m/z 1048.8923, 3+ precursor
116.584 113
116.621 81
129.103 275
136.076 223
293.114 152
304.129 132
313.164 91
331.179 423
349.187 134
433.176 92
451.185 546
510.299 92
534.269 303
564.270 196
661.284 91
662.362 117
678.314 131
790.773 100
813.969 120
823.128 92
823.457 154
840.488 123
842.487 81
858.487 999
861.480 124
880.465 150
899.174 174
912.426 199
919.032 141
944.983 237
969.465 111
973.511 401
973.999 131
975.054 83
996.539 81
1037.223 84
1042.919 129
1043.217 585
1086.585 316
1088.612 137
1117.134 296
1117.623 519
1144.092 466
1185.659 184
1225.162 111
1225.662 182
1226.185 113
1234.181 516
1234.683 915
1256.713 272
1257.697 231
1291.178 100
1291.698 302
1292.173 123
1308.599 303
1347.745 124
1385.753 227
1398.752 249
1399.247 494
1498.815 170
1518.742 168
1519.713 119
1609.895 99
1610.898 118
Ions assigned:
| m/z | ion |
|---|---|
| 858.487 | y7 |
| 1234.683 | y22++ isotope |
| 1043.217 | prec-NH3+++ |
| 451.185 | b4 |
| 1234.181 | y22++ |
| 1399.247 | b26++ isotope |
| 1144.092 | b21++ |
| 331.179 | y2-H2O |
| 973.511 | y8 |
| 1086.585 | y9 |
| 534.269 | y4 |
| 1308.599 | b12 |
| 1117.134 | y20++ |
| 129.103 | y1-H2O |
| 1256.713 | y11 |
| 1398.752 | b26++ |
| 944.983 | b17++ |
| 1385.753 | y12 |
| 136.076 | imm Y |
| 912.426 | b8 |
| 564.270 | b5 |
| 1185.659 | y21++ |
| 1225.662 | y22-NH3++ |
| 1498.815 | y13 |
| 1518.742 | b14 |
| 293.114 | int YE |
| 880.465 | b16++ |
| 919.032 | y16++ |
| 1088.612 | y19++ |
| 349.187 | y2 |
| 304.129 | b3-H2O |
| 678.314 | b6 |
| 1347.745 | y24++ |
| 813.969 | y14++ |
| 1610.898 | y14-NH3 isotope |
| 662.362 | y5 |
| 1225.162 | y22-H2O++ |
| 1609.895 | y14-NH3 |
| 433.176 | b4-H2O |
| 661.284 | b6-NH3 |
Interpretation: ASYEINPHGPNQPIKLEGLIDPVKGQW(ox)K (medium, 75%); anything else (very low, 25%)
Neutral mass: 3143.655 Da

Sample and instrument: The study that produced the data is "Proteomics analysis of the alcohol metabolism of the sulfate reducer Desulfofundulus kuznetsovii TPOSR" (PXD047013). Origin (species): Desulfofundulus sp. TPOSR. Cleaved with trypsin. Acquired on Orbitrap Exploris 480 with HCD.